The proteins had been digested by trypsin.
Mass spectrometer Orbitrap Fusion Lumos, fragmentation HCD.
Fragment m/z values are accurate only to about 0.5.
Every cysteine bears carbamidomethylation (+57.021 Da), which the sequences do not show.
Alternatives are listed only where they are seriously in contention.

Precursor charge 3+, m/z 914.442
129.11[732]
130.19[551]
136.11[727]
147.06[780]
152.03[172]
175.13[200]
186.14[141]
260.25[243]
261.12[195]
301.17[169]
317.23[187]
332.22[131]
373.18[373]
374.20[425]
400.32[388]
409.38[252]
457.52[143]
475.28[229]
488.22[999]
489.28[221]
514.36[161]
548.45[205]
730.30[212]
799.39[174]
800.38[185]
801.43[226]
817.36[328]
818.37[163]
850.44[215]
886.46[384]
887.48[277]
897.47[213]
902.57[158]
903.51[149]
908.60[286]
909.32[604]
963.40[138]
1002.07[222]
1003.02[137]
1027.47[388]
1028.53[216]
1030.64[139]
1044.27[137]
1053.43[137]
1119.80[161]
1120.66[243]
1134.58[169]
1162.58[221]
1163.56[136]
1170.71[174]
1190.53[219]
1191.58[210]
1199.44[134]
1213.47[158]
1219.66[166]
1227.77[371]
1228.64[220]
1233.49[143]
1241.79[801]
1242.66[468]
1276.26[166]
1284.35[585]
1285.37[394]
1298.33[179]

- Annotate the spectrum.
  * 129.11 = a1 or y1-H2O
* 136.11 = Imm-Y
* 147.06 = y1
* 260.25 = y2
* 317.23 = y3
* 373.18 = b3
* 374.20 = y4
* 409.38 = b7 2+
* 475.28 = y5
* 488.22 = b4
* 489.28 = b4 iso1
* 514.36 = b9 2+
* 548.45 = y10 2+
* 730.30 = b6
* 799.39 = b7-H2O
* 800.38 = b7-NH3
* 817.36 = b7
* 818.37 = b7 iso1
* 850.44 = y8-H2O
* 908.60 = prec-H2O 3+
* 963.40 = y18 2+
* 1002.07 = b18 2+
* 1027.47 = b9
* 1028.53 = b9 iso1
* 1162.58 = a10
* 1190.53 = b10
* 1213.47 = b22 2+
* 1241.79 = b23 2+
* 1298.33 = b24 2+

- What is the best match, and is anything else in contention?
  RTDDQNSPLYIGNGDRAETYTGGLK - very high

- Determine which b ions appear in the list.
  b3, b4, b6, b7, b9, b10, b18, b22, b23 and b24.

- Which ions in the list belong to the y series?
  y1, y2, y3, y4, y5, y10 and y18.

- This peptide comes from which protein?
  Outer membrane porin C (ompC, Q8XE41), residues 219 to 243.

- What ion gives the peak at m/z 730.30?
  The ion b6 gives the peak at m/z 730.30; it corresponds to the first 6 residues (RTDDQN), charge 1+.